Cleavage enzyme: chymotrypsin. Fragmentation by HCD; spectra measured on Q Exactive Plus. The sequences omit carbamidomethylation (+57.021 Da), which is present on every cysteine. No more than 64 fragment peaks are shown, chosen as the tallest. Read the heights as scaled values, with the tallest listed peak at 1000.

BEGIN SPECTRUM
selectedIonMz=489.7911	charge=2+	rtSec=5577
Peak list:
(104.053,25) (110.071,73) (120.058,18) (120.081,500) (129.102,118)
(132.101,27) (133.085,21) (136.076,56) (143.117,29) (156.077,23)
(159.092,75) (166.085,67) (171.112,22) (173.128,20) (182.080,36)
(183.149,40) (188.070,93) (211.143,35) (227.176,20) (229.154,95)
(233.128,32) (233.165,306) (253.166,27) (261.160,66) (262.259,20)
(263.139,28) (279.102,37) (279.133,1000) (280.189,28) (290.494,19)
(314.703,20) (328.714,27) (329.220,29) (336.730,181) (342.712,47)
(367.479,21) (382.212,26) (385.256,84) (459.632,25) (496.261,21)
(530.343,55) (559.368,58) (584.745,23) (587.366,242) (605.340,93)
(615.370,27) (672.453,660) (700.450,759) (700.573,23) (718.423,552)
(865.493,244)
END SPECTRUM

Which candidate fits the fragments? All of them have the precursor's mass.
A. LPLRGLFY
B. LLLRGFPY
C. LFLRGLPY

C, LFLRGLPY. b and y ions matched: 3 for A, 5 for B and 9 for C.

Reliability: firm
Peak annotations:
y2 279.133
b6 700.450
a6 672.453
y6 718.423
immonium F 120.081
a2 233.165
y7 865.493
b5 587.366
y5 605.340
b2 261.160
a5 559.368
immonium Y 136.076
b4 530.343
internal LP-CO 183.149
y1 182.080
internal LP 211.143
internal GL-CO 143.117
internal GL 171.112